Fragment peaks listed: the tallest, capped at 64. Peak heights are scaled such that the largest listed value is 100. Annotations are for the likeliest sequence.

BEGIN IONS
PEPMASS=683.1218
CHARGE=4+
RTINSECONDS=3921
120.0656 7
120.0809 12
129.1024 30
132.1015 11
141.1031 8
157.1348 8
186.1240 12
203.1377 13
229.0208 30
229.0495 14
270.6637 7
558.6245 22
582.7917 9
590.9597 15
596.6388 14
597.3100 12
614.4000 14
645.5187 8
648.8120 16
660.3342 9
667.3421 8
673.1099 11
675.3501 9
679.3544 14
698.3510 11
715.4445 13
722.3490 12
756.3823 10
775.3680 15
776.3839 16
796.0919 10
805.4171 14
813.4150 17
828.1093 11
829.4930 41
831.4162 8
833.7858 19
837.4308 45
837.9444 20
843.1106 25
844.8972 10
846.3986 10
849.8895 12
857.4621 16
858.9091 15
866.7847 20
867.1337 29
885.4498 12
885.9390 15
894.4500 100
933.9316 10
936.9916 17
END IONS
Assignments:
132.1015	y1+ +I
203.1377	y2+ +A
614.4000	y6+
715.4445	y7+ +T
829.4930	y8+ +N
837.4308	b15++
558.6245	b15+++
894.4500	b16++ +N
596.6388	b16+++
805.4171	b22+++
843.1106	b23+++ +I
866.7847	b24+++ +A
885.4498	b16-H2O++
885.9390	b16-NH3++
Rank 1: KC(cam)QRAGITVRMVTGDNINTARAIAI [90%]
Mods: carbamidomethylation on C2
Molecular formula: C113H201N39O35S2
Calculated monoisotopic mass: 2728.4589 Da
Explained intensity: 42%
Cleavages seen: 8 of 24
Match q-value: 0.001
From protein: Plasma membrane calcium-transporting ATPase 2 (ATP2B2, Q01814)
Location: 719-743
Protein's organism: Homo sapiens

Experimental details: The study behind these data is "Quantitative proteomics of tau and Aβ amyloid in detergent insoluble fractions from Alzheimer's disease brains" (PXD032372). Species sampled: Homo sapiens. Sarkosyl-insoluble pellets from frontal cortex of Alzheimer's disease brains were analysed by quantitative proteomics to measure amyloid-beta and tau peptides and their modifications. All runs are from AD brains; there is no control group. Sample details: material: frontal cortex; clinical group: Alzheimer's disease. Proteins were subjected to digestion with Lys-N. Spectra from Orbitrap Eclipse, fragmentation method HCD.